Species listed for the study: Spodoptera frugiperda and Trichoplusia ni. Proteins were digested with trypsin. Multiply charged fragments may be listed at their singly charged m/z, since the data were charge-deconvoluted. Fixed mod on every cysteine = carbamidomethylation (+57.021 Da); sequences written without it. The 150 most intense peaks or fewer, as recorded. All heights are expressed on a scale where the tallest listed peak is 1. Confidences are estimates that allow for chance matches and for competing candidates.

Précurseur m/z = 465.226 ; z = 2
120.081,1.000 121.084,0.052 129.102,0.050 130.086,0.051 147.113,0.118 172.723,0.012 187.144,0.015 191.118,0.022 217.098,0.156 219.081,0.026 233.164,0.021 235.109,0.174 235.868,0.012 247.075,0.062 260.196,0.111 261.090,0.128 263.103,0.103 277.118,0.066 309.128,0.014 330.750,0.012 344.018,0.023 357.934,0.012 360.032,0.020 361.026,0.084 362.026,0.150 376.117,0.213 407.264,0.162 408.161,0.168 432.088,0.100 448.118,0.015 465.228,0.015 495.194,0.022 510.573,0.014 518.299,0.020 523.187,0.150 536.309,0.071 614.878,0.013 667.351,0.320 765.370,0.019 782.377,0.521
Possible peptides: {"FDMEFIK": 0.99}
Mods: none; Calculated mass: 928.4364 Da; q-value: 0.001; Species: Trichoplusia ni
Fragment matches: 120.081 (imm(F)), 782.377 (y(6)), 667.351 (y(5)), 376.117 (internal-DME), 235.109 (a(2)), 408.161 (internal-MEF), 407.264 (y(3)), 523.187 (b(4)), 261.090 (internal-ME), 147.113 (y(1)), 260.196 (y(2)), 263.103 (b(2)), 536.309 (y(4)), 277.118 (internal-EF), 247.075 (internal-DM), 121.084 (imm(F) isotope), 130.086 (y(1)-NH3), 129.102 (y(1)-H2O), 219.081 (internal-DM-CO), 495.194 (a(4)), 518.299 (y(4)-H2O), 465.228 (prec^2)